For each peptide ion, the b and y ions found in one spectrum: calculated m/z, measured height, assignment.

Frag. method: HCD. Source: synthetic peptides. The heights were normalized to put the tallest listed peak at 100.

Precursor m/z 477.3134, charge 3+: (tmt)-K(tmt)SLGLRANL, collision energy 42
MZ=132.102; relInt=7; label=y1+
MZ=246.145; relInt=5; label=y2+
MZ=294.218; relInt=8; label=b1++
MZ=337.734; relInt=19; label=b2++
MZ=394.276; relInt=20; label=b3++
MZ=422.786; relInt=100; label=b4++
MZ=473.283; relInt=5; label=y4+
MZ=479.328; relInt=47; label=b5++
MZ=557.379; relInt=3; label=b6++
MZ=586.367; relInt=3; label=y5+
MZ=592.898; relInt=4; label=b7++
MZ=643.389; relInt=20; label=y6+
MZ=674.460; relInt=4; label=b2+
MZ=756.473; relInt=8; label=y7+
MZ=843.505; relInt=19; label=y8+

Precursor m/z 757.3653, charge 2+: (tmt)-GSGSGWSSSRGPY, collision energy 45
MZ=182.081; relInt=4; label=y1+
MZ=279.134; relInt=100; label=y2+
MZ=287.192; relInt=31; label=b1+
MZ=336.155; relInt=30; label=y3+
MZ=374.224; relInt=22; label=b2+
MZ=431.245; relInt=21; label=b3+
MZ=492.257; relInt=7; label=y4+
MZ=518.277; relInt=31; label=b4+
MZ=575.299; relInt=71; label=b5+
MZ=579.289; relInt=10; label=y5+
MZ=589.791; relInt=4; label=b10++
MZ=666.321; relInt=6; label=y6+
MZ=753.353; relInt=6; label=y7+
MZ=761.378; relInt=20; label=b6+
MZ=848.410; relInt=12; label=b7+
MZ=935.442; relInt=4; label=b8+
MZ=939.432; relInt=3; label=y8+
MZ=996.453; relInt=4; label=y9+
MZ=1022.474; relInt=4; label=b9+
MZ=1083.485; relInt=1; label=y10+
MZ=1140.507; relInt=2; label=y11+
MZ=1227.539; relInt=1; label=y12+

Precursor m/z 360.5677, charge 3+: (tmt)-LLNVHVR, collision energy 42
MZ=175.119; relInt=50; label=y1+
MZ=206.127; relInt=16; label=y3++
MZ=274.187; relInt=39; label=y2+
MZ=343.254; relInt=100; label=b1+
MZ=411.246; relInt=24; label=y3+
MZ=456.338; relInt=38; label=b2+
MZ=510.315; relInt=4; label=y4+
MZ=570.381; relInt=18; label=b3+
MZ=624.358; relInt=2; label=y5+